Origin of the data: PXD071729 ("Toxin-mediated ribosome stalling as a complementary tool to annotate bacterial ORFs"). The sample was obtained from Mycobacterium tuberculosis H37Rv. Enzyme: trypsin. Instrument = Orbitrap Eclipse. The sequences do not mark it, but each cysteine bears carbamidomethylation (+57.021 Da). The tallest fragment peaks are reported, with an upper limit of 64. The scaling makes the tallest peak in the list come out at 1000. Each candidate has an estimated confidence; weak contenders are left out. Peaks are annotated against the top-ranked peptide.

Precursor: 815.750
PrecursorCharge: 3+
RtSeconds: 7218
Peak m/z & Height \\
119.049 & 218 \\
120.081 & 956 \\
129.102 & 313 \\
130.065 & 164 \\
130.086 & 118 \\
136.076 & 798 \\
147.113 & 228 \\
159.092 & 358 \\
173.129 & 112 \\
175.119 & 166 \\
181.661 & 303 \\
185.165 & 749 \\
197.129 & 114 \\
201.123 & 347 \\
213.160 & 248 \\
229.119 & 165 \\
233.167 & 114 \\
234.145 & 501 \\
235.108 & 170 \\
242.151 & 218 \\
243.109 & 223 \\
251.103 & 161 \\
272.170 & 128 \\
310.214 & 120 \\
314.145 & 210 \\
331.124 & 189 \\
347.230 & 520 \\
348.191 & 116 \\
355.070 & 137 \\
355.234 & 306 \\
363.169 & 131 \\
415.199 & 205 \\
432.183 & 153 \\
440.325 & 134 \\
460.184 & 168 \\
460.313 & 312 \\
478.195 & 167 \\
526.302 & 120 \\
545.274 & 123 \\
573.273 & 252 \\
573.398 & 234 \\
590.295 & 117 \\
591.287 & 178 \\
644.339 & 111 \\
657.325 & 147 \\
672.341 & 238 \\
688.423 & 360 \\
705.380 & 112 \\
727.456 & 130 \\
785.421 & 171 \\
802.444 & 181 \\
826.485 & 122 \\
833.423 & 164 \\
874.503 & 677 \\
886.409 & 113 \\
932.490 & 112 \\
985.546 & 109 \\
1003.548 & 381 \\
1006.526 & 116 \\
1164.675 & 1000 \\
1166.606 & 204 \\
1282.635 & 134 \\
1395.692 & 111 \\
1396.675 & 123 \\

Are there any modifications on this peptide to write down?
The answer is no.

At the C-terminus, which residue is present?
K, lysine.

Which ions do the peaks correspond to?
y1 147.11, y2 234.15, y3 347.23, y4 460.31, y5 573.40, y6 688.42, y7 874.50, y8 1003.55, y9 1166.61, y11 1395.69, b2 213.16, b6 526.30, b8 802.44, y1-H2O 129.10, y1-NH3 130.09, y8-H2O 985.55, b7-NH3 672.34, b8-NH3 785.42, b9-NH3 932.49, a2 185.17, internal-LS-CO 173.13, internal-LS 201.12, internal-DL 229.12, internal-AY 235.11, internal-NGA 243.11, internal-NGAA 314.15, internal-TND 331.12, internal-AYL 348.19, internal-FTN 363.17, internal-WDL 415.20, internal-FTND 478.20, imm F 120.08, imm Y 136.08, imm W 159.09

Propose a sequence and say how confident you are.
LVNGAAYLFTNDYEWDLLLSK, secure